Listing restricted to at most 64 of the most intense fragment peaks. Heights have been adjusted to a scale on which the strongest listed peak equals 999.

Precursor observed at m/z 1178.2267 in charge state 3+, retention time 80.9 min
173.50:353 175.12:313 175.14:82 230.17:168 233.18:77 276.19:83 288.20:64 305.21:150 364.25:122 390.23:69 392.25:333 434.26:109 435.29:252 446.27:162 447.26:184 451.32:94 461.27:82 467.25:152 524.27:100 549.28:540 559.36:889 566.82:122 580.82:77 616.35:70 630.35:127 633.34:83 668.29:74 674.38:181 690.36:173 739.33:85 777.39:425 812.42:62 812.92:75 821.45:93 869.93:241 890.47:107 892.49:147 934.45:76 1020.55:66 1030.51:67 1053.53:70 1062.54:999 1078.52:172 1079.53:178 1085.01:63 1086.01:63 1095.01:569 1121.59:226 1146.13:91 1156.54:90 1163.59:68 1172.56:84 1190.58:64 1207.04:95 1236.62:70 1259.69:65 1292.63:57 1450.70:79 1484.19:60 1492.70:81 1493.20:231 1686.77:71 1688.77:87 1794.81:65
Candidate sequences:
#1 [TMTpro]-EDIRDNIVSYNDEGGGEEDTQAFDIGTLR (0.98)
Mods: a TMTpro tag on the N-terminus
Calculated monoisotopic mass: 3531.6562 Da
Explained intensity: 44%
Precursor neutral mass: 3531.658 Da
Peak assignments:
173.50 353 ?
175.12 313 y(1)
175.14 82 ?
230.17 168 ?
233.18 77 ?
276.19 83 ?
288.20 64 y(2)
305.21 150 cleaved tag
364.25 122 ?
390.23 69 ?
392.25 333 ?
434.26 109 b(1)
435.29 252 ?
446.27 162 y(4)
447.26 184 ?
451.32 94 ?
461.27 82 ?
467.25 152 b(5)++
524.27 100 b(6)++
549.28 540 b(2)
559.36 889 y(5)
566.82 122 ?
580.82 77 b(7)++
616.35 70 ?
630.35 127 b(8)++
633.34 83 ?
668.29 74 ?
674.38 181 y(6)
690.36 173 ?
739.33 85 ?
777.39 425 ?
812.42 62 b(11)++
812.92 75 b(11)++ isotope
821.45 93 y(7)
869.93 241 b(12)++
890.47 107 ?
892.49 147 y(8)
934.45 76 b(13)++
1020.55 66 y(9)
1030.51 67 b(6)-NH3
1053.53 70 ?
1062.54 999 ?
1078.52 172 ?
1079.53 178 ?
1085.01 63 ?
1086.01 63 ?
1095.01 569 ?
1121.59 226 y(10)
1146.13 91 ?
1156.54 90 ?
1163.59 68 ?
1172.56 84 prec-NH3+++
1190.58 64 ?
1207.04 95 ?
1236.62 70 y(11)
1259.69 65 b(8)
1292.63 57 ?
1450.70 79 ?
1484.19 60 y(27)-NH3++
1492.70 81 y(27)++
1493.20 231 y(27)++ isotope
1686.77 71 ?
1688.77 87 ?
1794.81 65 y(17)

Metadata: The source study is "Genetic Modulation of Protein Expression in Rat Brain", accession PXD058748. Species: Rattus norvegicus. Digestion enzyme: trypsin. Fragmentation was carried out by HCD, with Orbitrap Fusion as the instrument.